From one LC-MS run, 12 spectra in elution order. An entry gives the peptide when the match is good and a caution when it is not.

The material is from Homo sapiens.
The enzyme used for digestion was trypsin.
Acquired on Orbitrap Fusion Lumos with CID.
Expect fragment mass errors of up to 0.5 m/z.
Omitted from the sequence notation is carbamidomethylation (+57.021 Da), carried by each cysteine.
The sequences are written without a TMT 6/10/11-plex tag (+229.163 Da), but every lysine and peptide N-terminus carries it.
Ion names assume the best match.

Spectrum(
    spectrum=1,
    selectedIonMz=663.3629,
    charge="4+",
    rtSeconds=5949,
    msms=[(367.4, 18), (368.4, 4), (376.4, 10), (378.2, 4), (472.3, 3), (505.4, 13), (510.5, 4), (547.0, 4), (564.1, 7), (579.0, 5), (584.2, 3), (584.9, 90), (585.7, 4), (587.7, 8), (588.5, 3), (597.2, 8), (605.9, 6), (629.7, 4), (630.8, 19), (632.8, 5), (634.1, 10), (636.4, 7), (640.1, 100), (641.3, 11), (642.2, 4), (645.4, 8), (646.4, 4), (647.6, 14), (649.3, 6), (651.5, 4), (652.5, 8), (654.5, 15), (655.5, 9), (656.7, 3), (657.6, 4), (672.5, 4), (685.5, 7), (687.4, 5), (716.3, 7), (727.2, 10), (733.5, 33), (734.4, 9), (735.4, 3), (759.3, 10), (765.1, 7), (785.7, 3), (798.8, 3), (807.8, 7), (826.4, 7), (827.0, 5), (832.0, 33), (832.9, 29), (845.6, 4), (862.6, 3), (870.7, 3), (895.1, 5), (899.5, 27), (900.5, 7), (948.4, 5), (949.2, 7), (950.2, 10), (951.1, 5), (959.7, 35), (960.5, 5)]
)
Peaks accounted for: no ion series assigned
Putative IDs: no peptide assigned
Neutral mass: 2649.422 Da

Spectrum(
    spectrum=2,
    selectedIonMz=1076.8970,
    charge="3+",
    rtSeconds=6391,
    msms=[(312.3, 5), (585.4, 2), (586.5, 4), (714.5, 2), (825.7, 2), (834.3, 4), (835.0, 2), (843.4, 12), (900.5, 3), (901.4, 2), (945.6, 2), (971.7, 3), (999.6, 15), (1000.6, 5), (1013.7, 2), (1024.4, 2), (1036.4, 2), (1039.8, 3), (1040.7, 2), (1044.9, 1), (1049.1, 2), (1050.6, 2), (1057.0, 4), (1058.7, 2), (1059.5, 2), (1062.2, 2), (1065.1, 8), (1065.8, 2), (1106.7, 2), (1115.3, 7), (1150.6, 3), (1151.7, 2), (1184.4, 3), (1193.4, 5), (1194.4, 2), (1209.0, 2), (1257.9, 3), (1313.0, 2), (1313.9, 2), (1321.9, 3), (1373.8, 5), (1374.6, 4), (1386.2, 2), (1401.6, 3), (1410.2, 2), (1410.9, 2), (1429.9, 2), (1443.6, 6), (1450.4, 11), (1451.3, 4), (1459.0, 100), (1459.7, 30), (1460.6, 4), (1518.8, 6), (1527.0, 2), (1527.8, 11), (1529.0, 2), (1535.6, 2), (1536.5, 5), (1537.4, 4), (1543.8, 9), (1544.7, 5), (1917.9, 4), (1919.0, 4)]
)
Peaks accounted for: 312.3 [y2 +HR]; 1150.6 [y10]; 1115.3 [y20^2]; 1193.4 [y22^2 +GV]; 1257.9 [y23^2 +E]; 1321.9 [y24^2 +Q]; 1443.6 [y26^2 +NE]; 586.5 [b3 +LNE]; 714.5 [b4 +Q]; 900.5 [b6 +EG]; 999.6 [b7 +V]; 1543.8 [b12]; 1039.8 [b17^2]; 1459.0 [b25^2]; 1184.4 [y22-18^2]; 971.7 [a7]; 843.4 [b5 or y15^2]; 901.4 [b6 M+1]; 1000.6 [b7 M+1]; 1151.7 [y10 M+1]; 1544.7 [b12 M+1]
Putative IDs:
1) LNEQEGVPSVFNPPPSRPLQVNTADHR isolated at M+1 90%
Modifications: only the fixed ones
Molecular formula: C138[13C]4H224N41[15N]O44
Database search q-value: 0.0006
Taxon: Homo sapiens
Neutral mass: 3227.669 Da (M+1 peak)

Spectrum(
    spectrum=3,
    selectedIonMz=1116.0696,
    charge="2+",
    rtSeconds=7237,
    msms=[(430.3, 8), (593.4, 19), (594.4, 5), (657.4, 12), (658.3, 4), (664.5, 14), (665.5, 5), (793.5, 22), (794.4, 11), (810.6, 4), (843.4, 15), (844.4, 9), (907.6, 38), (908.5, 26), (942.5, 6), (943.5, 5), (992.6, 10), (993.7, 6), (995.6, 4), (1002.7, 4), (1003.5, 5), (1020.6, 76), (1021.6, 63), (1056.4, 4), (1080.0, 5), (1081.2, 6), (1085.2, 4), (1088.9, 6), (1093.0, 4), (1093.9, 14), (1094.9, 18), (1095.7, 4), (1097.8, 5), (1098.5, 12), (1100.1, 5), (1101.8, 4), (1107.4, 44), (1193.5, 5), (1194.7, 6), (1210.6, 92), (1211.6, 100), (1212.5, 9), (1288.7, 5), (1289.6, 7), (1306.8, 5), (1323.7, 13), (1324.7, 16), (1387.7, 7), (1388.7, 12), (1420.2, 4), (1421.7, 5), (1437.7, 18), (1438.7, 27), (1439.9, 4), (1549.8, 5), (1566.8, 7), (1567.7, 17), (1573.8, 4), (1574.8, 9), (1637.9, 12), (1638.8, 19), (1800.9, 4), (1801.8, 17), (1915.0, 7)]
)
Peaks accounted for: 657.4 [y5]; 843.4 [y7 +GE]; 942.5 [y8 +V]; 1056.4 [y9 +N]; 1210.6 [y11 +PG]; 1323.7 [y12 +L]; 1437.7 [y13 +N]; 1566.8 [y14 +E]; 1637.9 [y15 +A]; 1800.9 [y16 +Y]; 430.3 [b2 +SL]; 593.4 [b3 +Y]; 664.5 [b4 +A]; 793.5 [b5 +E]; 907.6 [b6 +N]; 1020.6 [b7 +L]; 1288.7 [b10 +PGN]; 1387.7 [b11 +V]; 1573.8 [b13 +GE]; 1193.5 [y11-17]; 1306.8 [y12-17]; 1549.8 [y14-17]; 810.6 [y15-18^2]; 1002.7 [b7-18]; 1003.5 [b7-17]; 992.6 [a7]; 594.4 [b3 M+1]; 658.3 [y5 M+1]; 665.5 [b4 M+1]; 794.4 [b5 M+1]; 844.4 [y7 M+1]; 908.5 [b6 M+1]
Putative IDs:
1) SLYAENLPGNVGEFTAYR isolated at M+1 80%
2) SLYAENLPGN(deam)VGEFTAYR 10%
3) SLYAEN(deam)LPGNVGEFTAYR 5%
The 1 Da shift has two readings: isotope or deamidation.
Taxon: Homo sapiens
Neutral mass: 2230.125 Da (M+1 peak)

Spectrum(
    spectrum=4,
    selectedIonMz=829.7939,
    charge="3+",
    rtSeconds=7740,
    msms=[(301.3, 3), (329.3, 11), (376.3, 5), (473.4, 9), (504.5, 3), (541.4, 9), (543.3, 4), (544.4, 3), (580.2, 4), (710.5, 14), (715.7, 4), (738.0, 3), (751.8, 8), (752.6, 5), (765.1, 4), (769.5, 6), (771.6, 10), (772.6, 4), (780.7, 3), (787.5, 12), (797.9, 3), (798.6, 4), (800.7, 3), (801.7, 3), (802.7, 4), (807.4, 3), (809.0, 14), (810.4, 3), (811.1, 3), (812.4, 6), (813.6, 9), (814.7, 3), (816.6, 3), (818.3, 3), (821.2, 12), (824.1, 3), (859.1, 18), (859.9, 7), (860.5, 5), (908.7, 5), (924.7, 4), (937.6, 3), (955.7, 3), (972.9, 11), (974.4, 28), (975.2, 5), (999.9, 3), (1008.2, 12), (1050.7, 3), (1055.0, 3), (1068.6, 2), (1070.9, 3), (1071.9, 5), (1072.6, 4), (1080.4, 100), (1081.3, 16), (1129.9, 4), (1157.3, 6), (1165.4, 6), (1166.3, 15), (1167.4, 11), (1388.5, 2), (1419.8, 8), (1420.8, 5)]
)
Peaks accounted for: no ion series assigned
Putative IDs: no confident match
Neutral mass: 2486.360 Da

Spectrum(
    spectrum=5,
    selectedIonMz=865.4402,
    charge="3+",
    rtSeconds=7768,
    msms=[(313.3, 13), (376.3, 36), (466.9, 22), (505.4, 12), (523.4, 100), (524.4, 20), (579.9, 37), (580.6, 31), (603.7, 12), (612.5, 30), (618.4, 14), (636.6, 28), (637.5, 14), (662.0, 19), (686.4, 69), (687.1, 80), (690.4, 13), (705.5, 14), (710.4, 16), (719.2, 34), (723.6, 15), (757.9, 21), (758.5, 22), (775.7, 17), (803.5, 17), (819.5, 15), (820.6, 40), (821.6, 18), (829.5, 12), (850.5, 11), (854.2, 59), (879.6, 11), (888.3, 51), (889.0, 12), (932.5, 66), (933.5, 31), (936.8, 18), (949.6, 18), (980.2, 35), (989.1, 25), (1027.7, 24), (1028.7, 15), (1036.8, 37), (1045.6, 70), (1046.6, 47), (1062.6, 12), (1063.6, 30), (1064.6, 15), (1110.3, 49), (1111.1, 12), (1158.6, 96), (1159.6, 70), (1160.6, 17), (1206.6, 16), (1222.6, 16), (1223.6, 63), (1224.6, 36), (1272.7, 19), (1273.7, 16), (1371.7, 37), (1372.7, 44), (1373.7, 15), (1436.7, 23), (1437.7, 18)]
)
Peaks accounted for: 376.3 [y1 +K]; 523.4 [y2 +F]; 723.6 [y4 +SL]; 820.6 [y5 +N(-nh3)]; 949.6 [y6 +E]; 1063.6 [y7 +N]; 1223.6 [y8 +C]; 612.5 [y8^2]; 662.0 [y9^2 +V]; 1436.7 [y10 +N]; 719.2 [y10^2]; 775.7 [y11^2 +I]; 690.4 [b4]; 932.5 [b6 +LE]; 1045.6 [b7 +L]; 1158.6 [b8 +I]; 1272.7 [b9 +N]; 1371.7 [b10 +V]; 686.4 [b10^2]; 888.3 [b13^2 +CNE]; 936.8 [b14^2 +N(-nh3)]; 980.2 [b15^2 +S]; 1036.8 [b16^2 +L]; 1110.3 [b17^2 +F]; 505.4 [y2-18]; 618.4 [y3-18]; 705.5 [y4-18]; 1206.6 [y8-17]; 1027.7 [b16-18^2]; 803.5 [b5 or y5-17]; 524.4 [y2 M+1]; 821.6 [y5 M+1]; 933.5 [b6 M+1]; 1046.6 [b7 M+1]; 1064.6 [y7 M+1]; 1159.6 [b8 M+1]; 1224.6 [y8 M+1]; 1273.7 [b9 M+1]; 1437.7 [y10 M+1]
Putative IDs:
1) GQCDLELINVCNEN(-nh3)SLFK 70%
Neutral mass: 2593.299 Da

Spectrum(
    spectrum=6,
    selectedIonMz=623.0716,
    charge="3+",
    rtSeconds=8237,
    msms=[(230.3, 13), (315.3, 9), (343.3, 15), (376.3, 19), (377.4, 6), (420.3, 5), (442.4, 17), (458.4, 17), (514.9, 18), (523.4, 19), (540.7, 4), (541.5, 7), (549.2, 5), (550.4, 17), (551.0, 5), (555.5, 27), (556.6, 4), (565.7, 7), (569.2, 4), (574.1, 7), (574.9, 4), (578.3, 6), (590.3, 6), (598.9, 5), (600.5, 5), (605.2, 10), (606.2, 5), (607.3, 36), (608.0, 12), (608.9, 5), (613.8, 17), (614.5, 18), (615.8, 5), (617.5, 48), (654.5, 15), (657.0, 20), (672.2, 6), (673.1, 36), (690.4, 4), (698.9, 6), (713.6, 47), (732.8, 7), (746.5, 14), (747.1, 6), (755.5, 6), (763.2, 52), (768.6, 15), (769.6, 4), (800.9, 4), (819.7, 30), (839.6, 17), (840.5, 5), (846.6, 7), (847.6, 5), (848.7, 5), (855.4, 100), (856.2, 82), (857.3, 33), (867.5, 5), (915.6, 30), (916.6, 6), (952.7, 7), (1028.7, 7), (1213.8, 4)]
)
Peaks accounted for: 343.3 [b1 +L]; 442.4 [b2 +V]; 555.5 [b3 +L]; 768.6 [b5 +VN]; 952.7 [b7 +PS]; 846.6 [b13^2]; 523.4 [y4-18]; 315.3 [a1]; 607.3 [y10^2 or b9^2]; 654.5 [y5 or b4]; 556.6 [b3 M+1]; 769.6 [b5 M+1]
Putative IDs:
1) LVLVNPSFLLPRLR isolated at M+1 85%
2) LVLVN(deam)PSFLLPRLR 5%
The 1 Da shift has two readings: isotope or deamidation.
Modifications: only the fixed ones
Molecular formula: C86[13C]4H153N22[15N]O19
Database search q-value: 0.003
Taxon: Homo sapiens
Neutral mass: 1866.193 Da (M+1 peak)

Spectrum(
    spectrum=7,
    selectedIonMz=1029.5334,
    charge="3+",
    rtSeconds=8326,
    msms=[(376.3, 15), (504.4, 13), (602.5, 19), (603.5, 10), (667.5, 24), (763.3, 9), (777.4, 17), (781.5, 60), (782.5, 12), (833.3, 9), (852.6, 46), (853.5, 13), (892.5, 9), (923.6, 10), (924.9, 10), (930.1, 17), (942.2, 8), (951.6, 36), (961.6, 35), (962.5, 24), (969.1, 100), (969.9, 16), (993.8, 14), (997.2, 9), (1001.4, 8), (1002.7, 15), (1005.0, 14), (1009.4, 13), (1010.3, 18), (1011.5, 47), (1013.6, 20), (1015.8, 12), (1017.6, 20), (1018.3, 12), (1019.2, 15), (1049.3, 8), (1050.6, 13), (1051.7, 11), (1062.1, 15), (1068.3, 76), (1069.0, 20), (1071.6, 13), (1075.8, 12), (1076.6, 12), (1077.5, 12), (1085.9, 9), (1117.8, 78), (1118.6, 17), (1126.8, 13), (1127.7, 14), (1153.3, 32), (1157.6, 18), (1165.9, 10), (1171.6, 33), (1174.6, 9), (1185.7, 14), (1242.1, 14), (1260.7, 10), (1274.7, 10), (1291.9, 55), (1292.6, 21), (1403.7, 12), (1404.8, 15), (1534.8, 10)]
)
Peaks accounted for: 376.3 [y1 +K]; 504.4 [y2 +Q]; 667.5 [y3 +Y]; 781.5 [y4 +N]; 852.6 [y5 +A]; 951.6 [y6 +V]; 1050.6 [y7 +V]; 961.6 [b8]; 1403.7 [b12]; 969.1 [b16^2]; 1068.3 [b18^2 +VV]; 1117.8 [b19^2 +V]; 1153.3 [b20^2 +A]; 1291.9 [b22^2 +NY]; 782.5 [y4 M+1]; 853.5 [y5 M+1]; 962.5 [b8 M+1]; 1051.7 [y7 M+1]
Putative IDs:
1) SGGDQTSVDPMVLEQYVVVANYQK isolated at M+1 85%
Modifications: only the fixed ones
Molecular formula: C130[13C]8H219N31[15N]2O44S
Taxon: Homo sapiens
Neutral mass: 3085.578 Da (M+1 peak)

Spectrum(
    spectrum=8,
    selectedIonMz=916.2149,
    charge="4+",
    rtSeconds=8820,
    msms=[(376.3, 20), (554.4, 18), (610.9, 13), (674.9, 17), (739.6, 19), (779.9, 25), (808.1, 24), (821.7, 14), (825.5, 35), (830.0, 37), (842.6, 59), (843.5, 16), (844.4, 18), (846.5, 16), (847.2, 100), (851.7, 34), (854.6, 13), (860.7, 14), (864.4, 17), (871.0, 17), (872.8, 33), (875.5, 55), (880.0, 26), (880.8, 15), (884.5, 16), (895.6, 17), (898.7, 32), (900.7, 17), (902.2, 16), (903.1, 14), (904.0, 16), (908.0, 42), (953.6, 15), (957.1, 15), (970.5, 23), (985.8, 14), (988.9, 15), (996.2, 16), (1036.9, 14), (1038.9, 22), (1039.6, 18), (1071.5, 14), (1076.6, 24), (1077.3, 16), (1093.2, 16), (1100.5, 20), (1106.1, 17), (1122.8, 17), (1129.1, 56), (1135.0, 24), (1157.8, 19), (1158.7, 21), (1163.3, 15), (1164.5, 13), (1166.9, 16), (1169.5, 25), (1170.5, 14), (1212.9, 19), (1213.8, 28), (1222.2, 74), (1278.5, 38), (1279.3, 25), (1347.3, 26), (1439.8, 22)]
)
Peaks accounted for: no ion series assigned
Putative IDs: unknown
Neutral mass: 3660.830 Da

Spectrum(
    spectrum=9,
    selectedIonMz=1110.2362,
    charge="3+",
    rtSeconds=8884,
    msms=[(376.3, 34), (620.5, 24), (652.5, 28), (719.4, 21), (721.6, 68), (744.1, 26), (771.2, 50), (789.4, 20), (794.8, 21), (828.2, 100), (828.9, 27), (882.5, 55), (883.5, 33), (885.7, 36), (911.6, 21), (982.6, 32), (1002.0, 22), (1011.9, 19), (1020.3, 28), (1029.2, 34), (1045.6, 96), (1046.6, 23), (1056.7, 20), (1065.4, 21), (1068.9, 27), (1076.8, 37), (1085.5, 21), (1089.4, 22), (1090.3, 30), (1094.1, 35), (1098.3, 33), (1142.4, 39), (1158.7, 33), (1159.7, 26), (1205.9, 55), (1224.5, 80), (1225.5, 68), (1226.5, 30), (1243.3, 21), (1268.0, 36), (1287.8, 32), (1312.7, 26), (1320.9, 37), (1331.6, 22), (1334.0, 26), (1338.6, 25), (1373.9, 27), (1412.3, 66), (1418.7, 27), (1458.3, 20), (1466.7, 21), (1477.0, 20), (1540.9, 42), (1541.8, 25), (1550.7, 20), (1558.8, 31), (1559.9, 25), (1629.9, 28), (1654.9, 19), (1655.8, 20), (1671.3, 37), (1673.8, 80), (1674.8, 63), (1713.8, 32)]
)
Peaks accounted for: 376.3 [y1 +K]; 620.5 [y3 +DE]; 719.4 [y4 +V]; 882.5 [y5 +Y]; 1045.6 [y6 +Y]; 1158.7 [y7 +I]; 1654.9 [y12]; 828.2 [y12^2]; 885.7 [y13^2 +D]; 789.4 [b5]; 1331.6 [b10]; 1142.4 [b19^2]; 1224.5 [b20^2 +Y]; 1540.9 [y11-17]; 1418.7 [a11 or y23-17^2]; 883.5 [y5 M+1]; 1046.6 [y6 M+1]; 1159.7 [y7 M+1]; 1541.8 [y11-17 M+1]; 1655.8 [y12 M+1]
Putative IDs:
1) MDLTVN(deam)GEQLDLDPGQTLIYYVDEK 40%
2) MDLTVNGEQLDLDPGQTLIYYVDEK isolated at M+1 20%
3) MDLTVNGEQLDLDPGQ(deam)TLIYYVDEK 10%
4) MDLTVNGEQ(deam)LDLDPGQTLIYYVDEK 5%
Neutral mass: 3327.687 Da

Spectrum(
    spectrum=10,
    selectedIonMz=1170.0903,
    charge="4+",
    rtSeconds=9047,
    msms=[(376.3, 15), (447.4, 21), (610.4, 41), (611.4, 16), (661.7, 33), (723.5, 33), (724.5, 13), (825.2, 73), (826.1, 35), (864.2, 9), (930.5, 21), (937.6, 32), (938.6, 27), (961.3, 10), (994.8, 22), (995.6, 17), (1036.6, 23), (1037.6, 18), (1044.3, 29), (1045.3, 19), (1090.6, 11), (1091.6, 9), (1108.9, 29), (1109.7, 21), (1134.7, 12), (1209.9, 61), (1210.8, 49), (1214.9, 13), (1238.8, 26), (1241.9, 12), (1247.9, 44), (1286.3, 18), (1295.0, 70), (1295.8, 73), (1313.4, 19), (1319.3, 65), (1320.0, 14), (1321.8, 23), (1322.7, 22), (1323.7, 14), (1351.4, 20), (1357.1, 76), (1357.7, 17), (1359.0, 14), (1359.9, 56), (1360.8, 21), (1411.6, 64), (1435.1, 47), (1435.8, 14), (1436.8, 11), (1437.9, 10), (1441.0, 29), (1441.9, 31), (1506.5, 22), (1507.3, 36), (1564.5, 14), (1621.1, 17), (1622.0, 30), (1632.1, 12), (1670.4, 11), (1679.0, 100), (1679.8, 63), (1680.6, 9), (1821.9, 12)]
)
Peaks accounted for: 376.3 [y1 +K]; 447.4 [y2 +A]; 610.4 [y3 +Y]; 723.5 [y4 +L]; 937.6 [y6 +DV]; 1036.6 [y7 +V]; 1321.8 [y10 +PGM]; 661.7 [y10^2]; 1295.8 [y21^2]; 930.5 [b13^2]; 1209.9 [b18^2]; 1238.8 [b19^2 +G]; 1295.0 [b20^2 +I]; 1359.9 [b21^2 +E]; 1621.1 [b25^2]; 1679.0 [b26^2 +D]; 1286.3 [b20-18^2]; 611.4 [y3 M+1]; 724.5 [y4 M+1]; 1037.6 [y7 M+1]; 1322.7 [y10 M+1]
Putative IDs:
1) EEFIN(deam)DISGGKPLEVEMAGIEYMNDDPGMVDVLYAK 50%
2) EEFINDISGGKPLEVEMAGIEYMNDDPGMVDVLYAK isolated at M+1 35%
The 1 Da shift has two readings: isotope or deamidation.
Taxon: Homo sapiens
Neutral mass: 4676.332 Da

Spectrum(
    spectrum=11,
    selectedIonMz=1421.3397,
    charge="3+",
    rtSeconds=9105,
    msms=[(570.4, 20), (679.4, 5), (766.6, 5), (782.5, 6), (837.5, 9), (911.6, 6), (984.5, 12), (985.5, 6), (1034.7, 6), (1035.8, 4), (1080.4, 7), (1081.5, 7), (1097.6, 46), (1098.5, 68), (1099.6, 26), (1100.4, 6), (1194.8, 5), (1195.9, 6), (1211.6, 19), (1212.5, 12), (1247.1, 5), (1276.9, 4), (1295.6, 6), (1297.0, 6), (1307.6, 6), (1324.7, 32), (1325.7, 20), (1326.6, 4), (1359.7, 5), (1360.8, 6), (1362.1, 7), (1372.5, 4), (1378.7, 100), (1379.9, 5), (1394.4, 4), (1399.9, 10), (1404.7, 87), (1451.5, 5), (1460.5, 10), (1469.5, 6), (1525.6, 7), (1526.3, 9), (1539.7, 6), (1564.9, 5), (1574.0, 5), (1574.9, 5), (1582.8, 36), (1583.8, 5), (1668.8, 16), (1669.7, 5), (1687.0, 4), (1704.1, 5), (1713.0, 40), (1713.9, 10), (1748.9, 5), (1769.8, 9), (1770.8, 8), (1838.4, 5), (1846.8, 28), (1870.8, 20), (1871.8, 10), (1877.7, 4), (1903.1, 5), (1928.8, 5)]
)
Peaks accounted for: 837.5 [y5]; 984.5 [y6 +F]; 1098.5 [y7 +N]; 1211.6 [y8 +L]; 1324.7 [y9 +L]; 1247.1 [y20^2]; 1297.0 [y21^2 +T]; 1362.1 [y22^2 +E]; 1582.8 [y26^2]; 1846.8 [y31^2]; 1903.1 [y32^2 +L]; 570.4 [b3 +NIL]; 782.5 [b5 +PD]; 911.6 [b6 +E]; 1097.6 [b8 +GE]; 1295.6 [b10 +PT]; 1539.7 [b12 +DE]; 1668.8 [b13 +E]; 1769.8 [b14 +T]; 1870.8 [b15 +T]; 1713.0 [b29^2]; 1307.6 [y9-17]; 1460.5 [b25-18^2 or b25-17^2]; 985.5 [y6 M+1]; 1099.6 [y7 M+1]; 1212.5 [y8 M+1]; 1325.7 [y9 M+1]; 1669.7 [b13 M+1]; 1770.8 [b14 M+1]; 1871.8 [b15 M+1]
Putative IDs:
1) NILPDEGEPTDEETTGDISDSMDFVLLNFAEM(ox)NK isolated at M+1 90%
2) NILPDEGEPTDEETTGDISDSMDFVLLN(deam)FAEM(ox)NK 5%
The 1 Da shift has two readings: isotope or deamidation.
Modifications: oxidation on M32
Molecular formula: C177[13C]8H288N40[15N]2O68S2
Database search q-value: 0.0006
Taxon: Homo sapiens
Neutral mass: 4260.997 Da (M+1 peak)

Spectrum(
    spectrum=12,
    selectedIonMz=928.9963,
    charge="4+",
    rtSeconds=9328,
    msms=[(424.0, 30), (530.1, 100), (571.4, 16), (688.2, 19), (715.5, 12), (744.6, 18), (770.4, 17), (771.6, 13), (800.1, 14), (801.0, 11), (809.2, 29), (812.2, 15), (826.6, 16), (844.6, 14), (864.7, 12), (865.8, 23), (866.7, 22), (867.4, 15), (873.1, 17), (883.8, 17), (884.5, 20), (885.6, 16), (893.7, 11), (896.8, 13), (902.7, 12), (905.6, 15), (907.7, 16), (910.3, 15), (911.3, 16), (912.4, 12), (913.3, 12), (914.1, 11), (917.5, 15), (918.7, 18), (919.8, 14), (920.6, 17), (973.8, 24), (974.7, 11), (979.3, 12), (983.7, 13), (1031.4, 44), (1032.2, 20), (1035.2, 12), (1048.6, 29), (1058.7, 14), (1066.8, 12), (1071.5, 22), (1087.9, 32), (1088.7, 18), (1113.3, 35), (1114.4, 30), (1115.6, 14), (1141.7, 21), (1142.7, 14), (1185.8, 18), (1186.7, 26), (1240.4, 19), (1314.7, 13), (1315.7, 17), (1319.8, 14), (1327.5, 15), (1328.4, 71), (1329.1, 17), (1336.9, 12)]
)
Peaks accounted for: 424.0 [y3^2 +KIK]; 1058.7 [y5 +PD]; 530.1 [y5^2]; 744.6 [y9^2]; 865.8 [y11^2 +LE]; 973.8 [y13^2 +SE]; 1031.4 [y14^2 +D]; 1087.9 [y15^2 +L]; 571.4 [b3 +LID]; 1185.8 [b8]; 1314.7 [b9 +E]; 826.6 [b12^2 +SHL]; 1048.6 [b16^2]; 1113.3 [b17^2 +E]; 918.7 [b14-18^2]
Putative IDs:
1) LIDWLEDAESHLDSELEISNDPDKIK isolated at M+1 98%
Modifications: only the fixed ones
Molecular formula: C156[13C]12H266N35[15N]3O55
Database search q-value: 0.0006
Taxon: Homo sapiens
Neutral mass: 3711.956 Da (M+1 peak)